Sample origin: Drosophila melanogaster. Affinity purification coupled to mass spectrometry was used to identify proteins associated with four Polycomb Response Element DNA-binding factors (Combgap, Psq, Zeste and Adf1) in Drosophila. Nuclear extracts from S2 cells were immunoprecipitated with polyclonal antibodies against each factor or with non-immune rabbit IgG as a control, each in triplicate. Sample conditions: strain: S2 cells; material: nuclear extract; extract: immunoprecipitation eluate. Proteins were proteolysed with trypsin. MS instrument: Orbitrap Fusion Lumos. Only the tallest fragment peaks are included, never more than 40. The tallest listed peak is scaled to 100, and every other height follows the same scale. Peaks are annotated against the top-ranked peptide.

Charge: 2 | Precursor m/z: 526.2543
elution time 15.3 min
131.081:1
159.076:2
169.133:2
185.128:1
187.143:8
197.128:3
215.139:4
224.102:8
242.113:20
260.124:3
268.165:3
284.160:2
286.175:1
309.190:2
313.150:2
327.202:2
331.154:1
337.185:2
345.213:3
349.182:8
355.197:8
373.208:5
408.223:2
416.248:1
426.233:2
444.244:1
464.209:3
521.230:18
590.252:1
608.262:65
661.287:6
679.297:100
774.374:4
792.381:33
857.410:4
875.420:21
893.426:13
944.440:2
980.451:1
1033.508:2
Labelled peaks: [(349.182, "y(3)"), (464.209, "y(4)"), (521.230, "y(5)"), (608.262, "y(6)"), (679.297, "y(7)"), (792.381, "y(8)"), (893.426, "y(9)"), (159.076, "b(2)"), (260.124, "b(3)"), (373.208, "b(4)"), (444.244, "b(5)"), (590.252, "y(6)-H2O"), (661.287, "y(7)-H2O"), (774.374, "y(8)-H2O"), (875.420, "y(9)-H2O"), (242.113, "b(3)-H2O"), (355.197, "b(4)-H2O"), (426.233, "b(5)-H2O"), (131.081, "a(2)"), (345.213, "a(4)"), (416.248, "a(5)"), (185.128, "int LA"), (187.143, "int TL-CO"), (197.128, "int TL-H2O"), (215.139, "int TL"), (268.165, "int TLA-H2O"), (286.175, "int TLA")]
Putative peptide: ASTLASGDSSR, more likely than not, 75%; another sequence or form, less likely, 25%
Neutral mass: 1050.494 Da